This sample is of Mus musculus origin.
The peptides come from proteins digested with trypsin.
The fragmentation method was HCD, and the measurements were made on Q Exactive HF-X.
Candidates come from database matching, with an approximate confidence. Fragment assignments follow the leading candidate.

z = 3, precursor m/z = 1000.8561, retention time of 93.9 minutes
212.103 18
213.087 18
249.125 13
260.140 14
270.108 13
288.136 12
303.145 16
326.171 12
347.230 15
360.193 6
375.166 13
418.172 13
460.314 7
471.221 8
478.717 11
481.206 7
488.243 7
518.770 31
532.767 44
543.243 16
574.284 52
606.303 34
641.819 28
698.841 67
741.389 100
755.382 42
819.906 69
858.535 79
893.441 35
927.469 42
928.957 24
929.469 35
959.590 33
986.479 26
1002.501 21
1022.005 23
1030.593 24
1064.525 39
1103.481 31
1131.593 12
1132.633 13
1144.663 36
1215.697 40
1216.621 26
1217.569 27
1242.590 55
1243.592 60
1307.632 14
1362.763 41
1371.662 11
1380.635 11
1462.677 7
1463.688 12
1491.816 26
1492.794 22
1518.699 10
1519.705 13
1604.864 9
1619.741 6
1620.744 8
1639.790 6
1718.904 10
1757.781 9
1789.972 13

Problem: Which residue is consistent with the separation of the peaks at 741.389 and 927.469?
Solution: The gap is 186.080, which matches tryptophan (W), residue mass 186.079.

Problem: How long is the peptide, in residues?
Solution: Its length is 26 residues.

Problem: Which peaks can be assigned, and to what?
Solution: 741.389 is b6 | 858.535 is y8 | 819.906 is b13++ | 698.841 is b11++ | 532.767 is b8++ | 755.382 is b12++ | 927.469 is b7 | 1362.763 is y13 | 1215.697 is y12 | 1064.525 is b8 | 1144.663 is y11 | 893.441 is b14++ | 606.303 is b9++ | 641.819 is b10++ | 1491.816 is y14 | 928.957 is b15++ | 347.230 is y3 | 1789.972 is y17 | 460.314 is y4

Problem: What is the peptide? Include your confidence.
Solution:
1. DRQILDWHFANLEFANATPLSTLSLK (confidence 0.99)

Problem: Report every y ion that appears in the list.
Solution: y3, y4, y8, y11, y12, y13, y14 and y17.

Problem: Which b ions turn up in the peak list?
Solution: b6, b7, b8, b9, b10, b11, b12, b13, b14 and b15.

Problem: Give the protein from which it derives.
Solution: Lysine-specific histone demethylase 1A (Kdm1a, Q6ZQ88), residues 526 to 551.